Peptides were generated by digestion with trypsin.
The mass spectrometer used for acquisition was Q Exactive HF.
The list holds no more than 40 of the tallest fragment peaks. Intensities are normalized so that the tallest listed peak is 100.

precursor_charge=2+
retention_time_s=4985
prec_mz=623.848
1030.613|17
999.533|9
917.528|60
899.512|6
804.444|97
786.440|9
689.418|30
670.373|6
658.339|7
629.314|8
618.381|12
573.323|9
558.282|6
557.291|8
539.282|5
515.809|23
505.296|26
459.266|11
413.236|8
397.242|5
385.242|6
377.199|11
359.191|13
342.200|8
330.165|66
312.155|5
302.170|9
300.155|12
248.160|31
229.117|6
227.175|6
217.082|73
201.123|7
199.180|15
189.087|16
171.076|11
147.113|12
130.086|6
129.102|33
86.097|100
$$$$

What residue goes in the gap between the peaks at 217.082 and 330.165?
The gap is 113.083, which matches leucine or isoleucine (L/I), residue mass 113.084.

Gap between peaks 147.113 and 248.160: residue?
It works out to 101.047, which fits threonine (T) (residue mass 101.048).

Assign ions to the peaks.
m/z 147.113: y1 +K
m/z 248.160: y2 +T
m/z 377.199: y3 +E
m/z 505.296: y4 +K
m/z 618.381: y5 +I
m/z 689.418: y6 +A
m/z 804.444: y7 +D
m/z 917.528: y8 +L
m/z 459.266: y8++
m/z 1030.613: y9 +L
m/z 515.809: y9++
m/z 573.323: y10++ +D
m/z 217.082: b2 +TD
m/z 330.165: b3 +L
m/z 629.314: b6 +LDA
m/z 999.533: b9 +IKE
m/z 129.102: y1-H2O
m/z 130.086: y1-NH3
m/z 359.191: y3-H2O
m/z 786.440: y7-H2O
m/z 899.512: y8-H2O
m/z 312.155: b3-H2O
m/z 189.087: a2
m/z 302.170: a3
m/z 199.180: internal LL-CO
m/z 201.123: internal DL-CO
m/z 227.175: internal LL
m/z 229.117: internal DL
m/z 300.155: internal LDA
m/z 342.200: internal DLL
m/z 413.236: internal LLDA
m/z 86.097: imm. L/I

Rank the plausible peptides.
1) TDLLDAIKETK (almost certain, 99%)

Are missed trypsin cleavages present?
Missed cleavage count: 1; located after K8.